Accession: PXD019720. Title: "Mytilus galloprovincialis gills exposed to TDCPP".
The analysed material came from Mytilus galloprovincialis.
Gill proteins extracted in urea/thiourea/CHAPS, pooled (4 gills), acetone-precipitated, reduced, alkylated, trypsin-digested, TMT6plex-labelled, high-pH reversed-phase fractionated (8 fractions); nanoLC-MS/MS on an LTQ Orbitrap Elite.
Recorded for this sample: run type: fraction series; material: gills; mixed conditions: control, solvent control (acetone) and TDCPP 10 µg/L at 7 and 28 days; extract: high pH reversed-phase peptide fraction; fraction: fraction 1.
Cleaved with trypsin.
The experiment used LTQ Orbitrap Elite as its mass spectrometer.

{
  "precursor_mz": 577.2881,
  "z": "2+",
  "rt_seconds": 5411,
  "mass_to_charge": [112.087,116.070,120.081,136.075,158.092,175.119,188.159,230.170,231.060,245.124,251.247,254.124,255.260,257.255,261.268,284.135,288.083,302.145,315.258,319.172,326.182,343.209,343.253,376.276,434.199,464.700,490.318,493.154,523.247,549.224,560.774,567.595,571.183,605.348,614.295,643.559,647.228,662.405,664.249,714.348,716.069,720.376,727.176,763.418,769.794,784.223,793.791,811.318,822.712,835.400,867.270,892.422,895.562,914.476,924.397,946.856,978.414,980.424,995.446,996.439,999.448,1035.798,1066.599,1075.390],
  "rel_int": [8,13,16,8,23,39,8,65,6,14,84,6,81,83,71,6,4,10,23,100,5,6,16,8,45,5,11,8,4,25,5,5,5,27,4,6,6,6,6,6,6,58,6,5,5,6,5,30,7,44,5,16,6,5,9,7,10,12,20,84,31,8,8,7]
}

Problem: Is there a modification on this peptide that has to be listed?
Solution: Yes, as follows: a TMT 6/10/11-plex tag on the N-terminus.

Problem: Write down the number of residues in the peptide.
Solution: Residue count: 8.

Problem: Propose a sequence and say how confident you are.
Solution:
#1 (tmt)-IFDDDGSR (99%)

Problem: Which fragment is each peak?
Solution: immonium R-NH3 112.087, immonium F 120.081, y1-NH3 158.092, y1 175.119, intact tag 230.170, y2-NH3 245.124, internal DDG 288.083, y3-NH3 302.145, a1 315.258, y3 319.172, b1 343.253, y4 434.199, b2 490.318, internal FDDD 493.154, y5 549.224, b3 605.348, y6-NH3 647.228, y6 664.249, b4 720.376, y7 811.318, b5 835.400, b6 892.422

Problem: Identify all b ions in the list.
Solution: b1, b2, b3, b4, b5 and b6.

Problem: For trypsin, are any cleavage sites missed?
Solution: No missed cleavages.

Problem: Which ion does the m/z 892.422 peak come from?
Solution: m/z 892.422 is labelled b6, which refers to the first 6 residues (IFDDDG), charge 1+.

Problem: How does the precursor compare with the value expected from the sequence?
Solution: Theoretical m/z = 577.2880, thus error = +0.2 ppm.